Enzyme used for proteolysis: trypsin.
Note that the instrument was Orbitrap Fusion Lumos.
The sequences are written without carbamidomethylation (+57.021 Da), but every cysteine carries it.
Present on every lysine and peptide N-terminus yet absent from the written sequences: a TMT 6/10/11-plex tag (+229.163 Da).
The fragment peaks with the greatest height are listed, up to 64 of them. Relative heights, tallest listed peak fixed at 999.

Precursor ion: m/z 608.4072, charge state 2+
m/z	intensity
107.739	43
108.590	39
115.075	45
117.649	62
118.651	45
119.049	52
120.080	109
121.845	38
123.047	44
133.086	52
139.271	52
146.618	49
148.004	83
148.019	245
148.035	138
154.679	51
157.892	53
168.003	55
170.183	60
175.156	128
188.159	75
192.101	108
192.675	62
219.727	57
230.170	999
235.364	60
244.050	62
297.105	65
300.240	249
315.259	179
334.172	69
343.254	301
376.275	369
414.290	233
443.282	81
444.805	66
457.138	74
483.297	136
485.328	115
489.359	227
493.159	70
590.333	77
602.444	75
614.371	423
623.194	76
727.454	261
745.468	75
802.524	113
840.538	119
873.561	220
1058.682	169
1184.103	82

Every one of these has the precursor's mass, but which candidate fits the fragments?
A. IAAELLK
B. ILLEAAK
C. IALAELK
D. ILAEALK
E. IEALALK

Result: A, IAAELLK. Matches among the b and y ions: 11 for A, 4 for B, 8 for C, 6 for D and 6 for E.

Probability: 0.98
Peak identities: 230.170 (intact tag) | 315.259 (a1) | 343.254 (b1) | 376.275 (y1) | 414.290 (b2) | 485.328 (b3) | 489.359 (y2) | 602.444 (y3) | 614.371 (b4) | 727.454 (b5) | 802.524 (y5) | 840.538 (b6) | 873.561 (y6)